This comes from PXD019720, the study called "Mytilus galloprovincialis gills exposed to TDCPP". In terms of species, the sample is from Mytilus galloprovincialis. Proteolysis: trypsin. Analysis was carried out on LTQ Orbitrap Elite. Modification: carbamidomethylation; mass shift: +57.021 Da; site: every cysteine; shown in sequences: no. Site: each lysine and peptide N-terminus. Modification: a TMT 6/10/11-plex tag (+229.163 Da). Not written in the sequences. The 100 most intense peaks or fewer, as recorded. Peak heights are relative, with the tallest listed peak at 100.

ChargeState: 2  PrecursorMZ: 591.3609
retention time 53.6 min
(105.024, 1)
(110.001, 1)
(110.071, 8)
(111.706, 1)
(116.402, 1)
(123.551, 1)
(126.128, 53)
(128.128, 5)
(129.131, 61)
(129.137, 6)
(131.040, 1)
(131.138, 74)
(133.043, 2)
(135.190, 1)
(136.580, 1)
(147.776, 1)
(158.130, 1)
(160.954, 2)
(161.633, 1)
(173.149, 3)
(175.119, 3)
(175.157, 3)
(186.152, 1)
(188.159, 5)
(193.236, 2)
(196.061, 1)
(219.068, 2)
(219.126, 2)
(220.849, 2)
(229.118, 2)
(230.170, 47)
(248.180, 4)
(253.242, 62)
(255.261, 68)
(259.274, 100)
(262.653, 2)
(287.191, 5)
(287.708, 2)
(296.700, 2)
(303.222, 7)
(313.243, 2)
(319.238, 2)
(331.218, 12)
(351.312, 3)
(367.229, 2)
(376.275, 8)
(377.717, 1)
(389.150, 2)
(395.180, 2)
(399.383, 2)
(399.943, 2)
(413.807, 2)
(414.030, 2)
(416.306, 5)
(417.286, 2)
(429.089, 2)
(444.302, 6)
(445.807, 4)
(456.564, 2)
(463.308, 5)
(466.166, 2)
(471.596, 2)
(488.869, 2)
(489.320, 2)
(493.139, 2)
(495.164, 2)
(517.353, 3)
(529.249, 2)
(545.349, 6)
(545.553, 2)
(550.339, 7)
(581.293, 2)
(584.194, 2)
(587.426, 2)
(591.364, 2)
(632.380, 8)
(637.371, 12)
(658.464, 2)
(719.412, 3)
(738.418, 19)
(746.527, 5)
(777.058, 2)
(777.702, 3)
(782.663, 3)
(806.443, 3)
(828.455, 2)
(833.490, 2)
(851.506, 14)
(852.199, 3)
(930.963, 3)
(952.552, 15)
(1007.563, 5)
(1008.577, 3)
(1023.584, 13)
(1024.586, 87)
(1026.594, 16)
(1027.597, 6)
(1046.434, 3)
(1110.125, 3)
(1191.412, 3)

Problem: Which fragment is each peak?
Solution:
- 376.275: y1+ +K
- 463.308: y2+ +S
- 550.339: y3+ +S
- 637.371: y4+ +S
- 738.418: y5+ +T
- 851.506: y6+ +L
- 331.218: b1+ +T
- 444.302: b2+ +L
- 545.349: b3+ +T
- 632.380: b4+ +S
- 719.412: b5+ +S
- 806.443: b6+ +S
- 833.490: y6-H2O+
- 303.222: a1+
- 416.306: a2+
- 517.353: a3+
- 591.364: prec++
- 230.170: tag ion
- 126.128: tag reporter
- 128.128: tag reporter
- 129.131: tag reporter
- 129.137: tag reporter
- 131.138: tag reporter

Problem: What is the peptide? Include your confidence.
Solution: {"TLTSSSK": "almost certain, 99%"}